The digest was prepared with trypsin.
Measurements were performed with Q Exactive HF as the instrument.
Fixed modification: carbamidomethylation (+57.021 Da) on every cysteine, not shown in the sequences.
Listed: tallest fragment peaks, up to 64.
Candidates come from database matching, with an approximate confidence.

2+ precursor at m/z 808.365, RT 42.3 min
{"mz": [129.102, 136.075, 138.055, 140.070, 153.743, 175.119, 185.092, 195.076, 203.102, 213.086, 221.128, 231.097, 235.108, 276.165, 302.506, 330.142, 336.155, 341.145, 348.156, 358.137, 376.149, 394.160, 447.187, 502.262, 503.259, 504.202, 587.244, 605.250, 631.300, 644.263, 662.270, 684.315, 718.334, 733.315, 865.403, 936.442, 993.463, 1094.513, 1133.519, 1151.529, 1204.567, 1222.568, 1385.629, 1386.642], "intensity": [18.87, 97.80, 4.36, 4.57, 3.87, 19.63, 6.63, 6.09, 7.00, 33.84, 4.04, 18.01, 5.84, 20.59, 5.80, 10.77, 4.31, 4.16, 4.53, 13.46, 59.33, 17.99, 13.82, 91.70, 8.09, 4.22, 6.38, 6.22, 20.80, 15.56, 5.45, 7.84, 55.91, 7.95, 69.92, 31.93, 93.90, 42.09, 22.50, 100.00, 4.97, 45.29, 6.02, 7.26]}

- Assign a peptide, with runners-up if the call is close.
  ETYAGTGAFSEPETR
Reliability: confident

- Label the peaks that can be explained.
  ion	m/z
y11+	1151.529
Y immonium	136.075
y9+	993.463
y4+	502.262
y7+	865.403
b3-H2O+	376.149
y6+	718.334
y12+	1222.568
y10+	1094.513
b2-H2O+	213.086
y8+	936.442
y11-H2O+	1133.519
y5+	631.300
y2+	276.165
y1+	175.119
b2+	231.097
b3+	394.160
b4-H2O+	447.187
b8-H2O+	733.315
y13-H2O++	684.315
y13+ isotope	1386.642
a2+	203.102
b6-H2O+	605.250
y13+	1385.629
int YA	235.108
y12-H2O+	1204.567
int TYA	336.155

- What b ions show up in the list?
  b2 and b3.

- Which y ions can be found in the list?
  y1, y2, y4, y5, y6, y7, y8, y9, y10, y11, y12 and y13.

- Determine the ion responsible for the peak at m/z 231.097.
  The annotation at m/z 231.097 is b2+, which stands for the first 2 residues (ET), charge 1+.